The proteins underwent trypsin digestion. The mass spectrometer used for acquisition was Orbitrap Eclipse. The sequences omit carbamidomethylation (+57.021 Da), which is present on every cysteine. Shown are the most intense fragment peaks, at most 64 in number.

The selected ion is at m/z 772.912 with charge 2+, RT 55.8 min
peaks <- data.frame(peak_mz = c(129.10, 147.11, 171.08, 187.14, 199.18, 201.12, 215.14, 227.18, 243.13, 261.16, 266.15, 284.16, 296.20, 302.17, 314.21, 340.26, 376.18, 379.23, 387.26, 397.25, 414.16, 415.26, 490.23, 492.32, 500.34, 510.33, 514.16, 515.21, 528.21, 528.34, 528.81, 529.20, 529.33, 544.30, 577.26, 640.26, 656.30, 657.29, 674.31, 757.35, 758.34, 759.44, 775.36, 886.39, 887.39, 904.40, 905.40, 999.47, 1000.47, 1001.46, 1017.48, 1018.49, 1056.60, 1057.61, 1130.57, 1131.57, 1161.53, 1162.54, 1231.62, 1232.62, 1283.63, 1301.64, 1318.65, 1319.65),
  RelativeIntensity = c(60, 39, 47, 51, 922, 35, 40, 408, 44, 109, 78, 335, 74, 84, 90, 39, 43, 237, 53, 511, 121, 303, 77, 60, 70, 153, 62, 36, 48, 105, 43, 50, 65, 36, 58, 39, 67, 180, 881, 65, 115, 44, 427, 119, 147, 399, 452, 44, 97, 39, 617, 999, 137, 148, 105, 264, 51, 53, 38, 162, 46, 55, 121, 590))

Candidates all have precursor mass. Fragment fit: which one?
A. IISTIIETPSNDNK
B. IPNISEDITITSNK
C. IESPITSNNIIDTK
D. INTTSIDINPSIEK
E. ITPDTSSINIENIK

A fits best.

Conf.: 0.99
Assignments: 129.10 y1-H2O+ | 147.11 y1+ | 187.14 internal TI-CO | 199.18 a2+ | 201.12 internal IS | 215.14 internal TI | 227.18 b2+ | 243.13 internal IE | 261.16 y2+ | 284.16 internal IST-H2O | 296.20 b3-H2O+ | 302.17 internal IST | 314.21 b3+ | 376.18 y3+ | 387.26 a4+ | 397.25 b4-H2O+ | 414.16 internal PSND | 415.26 b4+ | 490.23 y4+ | 500.34 a5+ | 510.33 b5-H2O+ | 528.21 internal PSNDN | 528.34 b5+ | 577.26 y5+ | 656.30 y6-H2O+ | 657.29 y6-NH3+ | 674.31 y6+ | 757.35 y7-H2O+ | 775.36 y7+ | 886.39 y8-H2O+ | 904.40 y8+ | 905.40 y8+ M+1 | 999.47 y9-H2O+ | 1017.48 y9+ | 1130.57 y10+ | 1231.62 y11+ | 1318.65 y12+